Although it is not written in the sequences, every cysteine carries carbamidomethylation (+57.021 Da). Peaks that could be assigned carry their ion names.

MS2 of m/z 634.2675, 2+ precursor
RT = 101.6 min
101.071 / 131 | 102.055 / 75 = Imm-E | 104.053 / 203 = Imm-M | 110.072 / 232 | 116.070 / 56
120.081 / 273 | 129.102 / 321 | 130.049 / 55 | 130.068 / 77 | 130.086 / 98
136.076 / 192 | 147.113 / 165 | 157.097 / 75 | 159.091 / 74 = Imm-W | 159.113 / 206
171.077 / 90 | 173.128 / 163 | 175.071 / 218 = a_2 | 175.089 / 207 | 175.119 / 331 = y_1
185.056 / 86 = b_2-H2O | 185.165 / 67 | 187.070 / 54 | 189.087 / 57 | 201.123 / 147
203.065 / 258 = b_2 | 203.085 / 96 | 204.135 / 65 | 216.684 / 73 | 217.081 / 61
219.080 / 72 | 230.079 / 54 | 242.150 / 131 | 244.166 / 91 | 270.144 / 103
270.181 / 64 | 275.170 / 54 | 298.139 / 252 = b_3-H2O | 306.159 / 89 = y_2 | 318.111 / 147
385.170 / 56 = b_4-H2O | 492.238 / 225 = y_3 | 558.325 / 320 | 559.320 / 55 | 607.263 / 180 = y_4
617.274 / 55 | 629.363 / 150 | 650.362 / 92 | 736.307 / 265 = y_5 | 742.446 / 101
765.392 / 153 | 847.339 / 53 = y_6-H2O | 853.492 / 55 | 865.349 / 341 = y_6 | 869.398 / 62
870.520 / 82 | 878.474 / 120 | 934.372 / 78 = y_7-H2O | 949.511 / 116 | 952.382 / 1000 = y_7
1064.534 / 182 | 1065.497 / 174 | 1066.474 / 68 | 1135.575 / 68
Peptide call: DSLSEEDWMR
Chance of being right: 99%
Mods: none
Elemental formula: C52H78N14O21S
Monoisotopic mass: 1266.5187 Da
Error: +1.4 ppm
Share of listed intensity explained: 41%
Backbone bonds with an ion: 8 of 9
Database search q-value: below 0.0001
From protein: Secretogranin-2 (SCG2, P13521)
Position in protein: 103-112
Protein's organism: Homo sapiens
Neutral mass: 1266.520 Da
Order taken from the database: D1-S2

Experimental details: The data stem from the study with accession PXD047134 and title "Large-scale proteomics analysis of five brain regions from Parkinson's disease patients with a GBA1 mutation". The sample is from Homo sapiens. Conditions of this sample: material: brain tissue; clinical group: idiopathic Parkinson's disease. The proteins were cleaved with trypsin. Instrument and fragmentation method: Q Exactive HF, HCD.